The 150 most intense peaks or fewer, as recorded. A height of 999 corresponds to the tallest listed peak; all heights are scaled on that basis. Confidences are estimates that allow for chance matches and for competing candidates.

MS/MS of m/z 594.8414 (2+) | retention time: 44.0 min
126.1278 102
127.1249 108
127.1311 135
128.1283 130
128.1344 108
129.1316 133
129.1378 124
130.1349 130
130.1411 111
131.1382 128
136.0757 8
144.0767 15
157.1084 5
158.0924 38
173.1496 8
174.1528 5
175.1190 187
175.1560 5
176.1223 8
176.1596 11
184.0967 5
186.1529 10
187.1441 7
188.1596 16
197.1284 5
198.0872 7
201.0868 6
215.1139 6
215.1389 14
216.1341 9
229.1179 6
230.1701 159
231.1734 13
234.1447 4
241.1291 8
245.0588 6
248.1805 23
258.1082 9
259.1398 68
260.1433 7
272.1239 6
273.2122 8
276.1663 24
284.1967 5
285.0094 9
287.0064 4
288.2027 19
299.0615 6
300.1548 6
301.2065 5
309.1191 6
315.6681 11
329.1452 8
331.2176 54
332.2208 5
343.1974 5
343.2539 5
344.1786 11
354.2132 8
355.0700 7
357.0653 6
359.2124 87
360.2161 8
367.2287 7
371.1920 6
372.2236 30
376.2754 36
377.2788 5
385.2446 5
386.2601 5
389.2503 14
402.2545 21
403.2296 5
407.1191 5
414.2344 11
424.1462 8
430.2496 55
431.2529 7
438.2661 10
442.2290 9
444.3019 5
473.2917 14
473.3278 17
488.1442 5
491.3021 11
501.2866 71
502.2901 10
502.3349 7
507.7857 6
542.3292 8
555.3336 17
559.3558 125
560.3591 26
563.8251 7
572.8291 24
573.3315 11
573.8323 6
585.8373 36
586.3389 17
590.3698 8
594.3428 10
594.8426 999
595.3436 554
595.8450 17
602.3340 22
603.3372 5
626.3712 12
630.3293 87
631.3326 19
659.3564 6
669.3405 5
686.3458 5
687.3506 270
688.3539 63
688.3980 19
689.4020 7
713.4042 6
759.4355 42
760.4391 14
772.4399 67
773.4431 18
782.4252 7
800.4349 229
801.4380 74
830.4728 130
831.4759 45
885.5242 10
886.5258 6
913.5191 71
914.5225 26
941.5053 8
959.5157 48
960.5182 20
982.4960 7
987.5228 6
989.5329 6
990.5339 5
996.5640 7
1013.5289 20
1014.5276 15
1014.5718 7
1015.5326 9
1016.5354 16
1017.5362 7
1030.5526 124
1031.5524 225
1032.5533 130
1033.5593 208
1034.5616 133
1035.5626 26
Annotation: 126.1278 is tag reporter | 127.1249 is tag reporter | 127.1311 is tag reporter | 128.1283 is tag reporter | 128.1344 is tag reporter | 129.1316 is tag reporter | 129.1378 is tag reporter | 130.1349 is tag reporter | 130.1411 is tag reporter | 131.1382 is tag reporter | 157.1084 is y1-H2O | 158.0924 is y1-NH3 | 175.1190 is y1 | 176.1223 is y1 iso1 | 187.1441 is int. LT-CO | 197.1284 is int. LT-H2O | 201.0868 is int. AE | 215.1389 is int. LT | 230.1701 is cleaved tag | 231.1734 is cleaved tag iso1 | 258.1082 is int. AEG | 259.1398 is y2-NH3 | 260.1433 is y2-NH3 iso1 | 272.1239 is int. AAE | 276.1663 is y2 | 284.1967 is int. GLL | 300.1548 is int. EGL | 329.1452 is int. AAEG | 331.2176 is a1 | 332.2208 is a1 iso1 | 359.2124 is b1 | 360.2161 is b1 iso1 | 371.1920 is int. AEGL | 372.2236 is y3-NH3 | 385.2446 is int. GLLT | 389.2503 is y3 | 402.2545 is a2 | 430.2496 is b2 | 431.2529 is b2 iso1 | 473.2917 is a3 | 501.2866 is b3 | 502.2901 is b3 iso1 | 502.3349 is y4 | 542.3292 is y5-NH3 | 559.3558 is y5 | 560.3591 is y5 iso1 | 585.8373 is prec-H2O(2+) | 586.3389 is prec-H2O(2+) iso1 | 594.8426 is prec(2+) | 595.3436 is prec(2+) iso1 | 595.8450 is prec(2+) iso2 | 602.3340 is a4 | 603.3372 is a4 iso1 | 630.3293 is b4 | 631.3326 is b4 iso1 | 659.3564 is a5 | 669.3405 is b5-H2O | 687.3506 is b5 | 688.3539 is b5 iso1 | 688.3980 is y6 | 689.4020 is y6 iso1 | 759.4355 is y7 | 760.4391 is y7 iso1 | 772.4399 is a6 | 773.4431 is a6 iso1 | 782.4252 is b6-H2O | 800.4349 is b6 | 801.4380 is b6 iso1 | 830.4728 is y8 | 831.4759 is y8 iso1 | 885.5242 is a7 | 886.5258 is a7 iso1 | 913.5191 is b7 | 914.5225 is b7 iso1 | 996.5640 is b8-H2O | 1014.5718 is b8
First choice: (+229.16)-EAAEGLLTR (confidence 0.99)
Calculated mass: 1187.6713 Da; Cleavages seen: 8 of 8; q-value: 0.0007; Precursor neutral mass: 1187.668 Da

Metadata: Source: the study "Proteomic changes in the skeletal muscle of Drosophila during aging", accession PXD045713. The biological source of the sample is Drosophila melanogaster. Conditions of this sample: run type: fraction series; strain: w1118; material: thorax (skeletal muscle), male; mixed conditions: age 1 week and 8 weeks; fraction: 7. Proteins were cut into peptides with trypsin. Spectra from Orbitrap Fusion, fragmentation method HCD.